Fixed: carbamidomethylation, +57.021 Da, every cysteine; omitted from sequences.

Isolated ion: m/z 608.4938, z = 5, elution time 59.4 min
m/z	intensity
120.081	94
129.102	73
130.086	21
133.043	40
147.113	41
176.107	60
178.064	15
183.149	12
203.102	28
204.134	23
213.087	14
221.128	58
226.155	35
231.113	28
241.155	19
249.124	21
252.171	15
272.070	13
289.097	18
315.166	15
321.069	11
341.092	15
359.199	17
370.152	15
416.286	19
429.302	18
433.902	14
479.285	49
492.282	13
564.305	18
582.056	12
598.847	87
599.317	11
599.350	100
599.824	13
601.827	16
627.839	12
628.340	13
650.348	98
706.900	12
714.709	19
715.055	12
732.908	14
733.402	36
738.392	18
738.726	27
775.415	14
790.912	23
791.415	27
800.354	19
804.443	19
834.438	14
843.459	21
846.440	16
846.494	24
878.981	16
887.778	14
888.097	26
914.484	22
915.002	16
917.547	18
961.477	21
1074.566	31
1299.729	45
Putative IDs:
1) FTECCQAADKAACLLPKLDELRDEGK	very strong, 99%
PTMs: only the fixed ones
Elemental formula: C127H208N36O44S3
Calculated mass: 3037.4307 Da
Error: +0.6 ppm
Cleavages seen: 16 of 25
Source protein: Albumin (ALB, P02768)
Measured neutral mass: 3037.433 Da
Residues the ladder does not order: F1-T2, C5-Q6, A8-K10, C13-L14, K17-L18, L21-E24
Peak assignments:
| m/z | ion |
|---|---|
| 147.113 | y1 |
| 204.134 | y2 |
| 359.199 | y6++ |
| 846.440 | y7 |
| 961.477 | y8 |
| 601.827 | y10++ |
| 650.348 | y11++ |
| 433.902 | y11+++ |
| 706.900 | y12++ |
| 843.459 | y14++ |
| 878.981 | y15++ |
| 914.484 | y16++ |
| 714.709 | y19+++ |
| 738.392 | y20+++ |
| 834.438 | y22+++ |
| 887.778 | y23+++ |
| 249.124 | b2 |
| 129.102 | y1-H2O |
| 130.086 | y1-NH3 |
| 315.166 | y3-H2O |
| 231.113 | b2-H2O |
| 221.128 | a2 |
| 120.081 | imm(F) |
| 133.043 | imm(C(cam)) |
| 738.726 | y20+++ 13C |

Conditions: Species: Homo sapiens. Conditions of this sample: clinical group: histologically normal; time: fetal; material: gut; extract: basic reversed-phase peptide fractionation; method: basic reversed-phase fractionation, LTQ Orbitrap Elite; fraction: 22. The spectra were recorded with HCD fragmentation.